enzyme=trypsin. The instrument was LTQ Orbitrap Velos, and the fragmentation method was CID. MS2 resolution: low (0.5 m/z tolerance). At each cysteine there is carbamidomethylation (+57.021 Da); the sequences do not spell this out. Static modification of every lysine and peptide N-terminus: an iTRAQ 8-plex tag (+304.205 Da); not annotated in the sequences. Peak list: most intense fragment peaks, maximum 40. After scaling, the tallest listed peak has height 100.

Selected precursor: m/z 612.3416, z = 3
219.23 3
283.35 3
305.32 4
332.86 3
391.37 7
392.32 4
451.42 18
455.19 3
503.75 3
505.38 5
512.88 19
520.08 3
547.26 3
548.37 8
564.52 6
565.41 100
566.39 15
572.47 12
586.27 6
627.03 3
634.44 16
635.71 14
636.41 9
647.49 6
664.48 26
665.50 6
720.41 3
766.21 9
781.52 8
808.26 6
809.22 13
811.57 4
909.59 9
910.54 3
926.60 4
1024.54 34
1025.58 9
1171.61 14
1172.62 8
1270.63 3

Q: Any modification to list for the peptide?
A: None.

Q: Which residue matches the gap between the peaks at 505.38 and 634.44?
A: Difference 129.06, in line with glutamate (E) (residue mass 129.04).

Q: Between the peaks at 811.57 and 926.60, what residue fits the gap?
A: Difference 115.03, in line with aspartate (D) (residue mass 115.03).

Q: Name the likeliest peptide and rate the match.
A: SLEFQDFVNK (0.99)

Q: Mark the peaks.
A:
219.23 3 unknown
283.35 3 y(2)(2+)
305.32 4 unknown
332.86 3 y(3)(2+)
391.37 7 unknown
392.32 4 b(1)
451.42 18 y(1)
455.19 3 unknown
503.75 3 b(6)-H2O(2+)
505.38 5 b(2)
512.88 19 b(6)(2+)
520.08 3 unknown
547.26 3 unknown
548.37 8 y(2)-NH3
564.52 6 unknown
565.41 100 y(2)
566.39 15 y(2) M+1
572.47 12 unknown
586.27 6 b(7)(2+)
627.03 3 b(8)-H2O(2+)
634.44 16 b(3)
635.71 14 b(8)(2+)
636.41 9 unknown
647.49 6 y(3)-NH3
664.48 26 y(3)
665.50 6 y(3) M+1
720.41 3 unknown
766.21 9 unknown
781.52 8 b(4)
808.26 6 unknown
809.22 13 unknown
811.57 4 y(4)
909.59 9 b(5)
910.54 3 b(5) M+1
926.60 4 y(5)
1024.54 34 b(6)
1025.58 9 b(6) M+1
1171.61 14 b(7)
1172.62 8 b(7) M+1
1270.63 3 b(8)

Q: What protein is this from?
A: Dual specificity mitogen-activated protein kinase kinase 1 (Map2k1, Q01986, Rattus norvegicus), residues 331 to 340.

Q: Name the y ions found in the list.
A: y1, y2, y3, y4 and y5.

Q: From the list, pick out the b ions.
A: b1, b2, b3, b4, b5, b6, b7 and b8.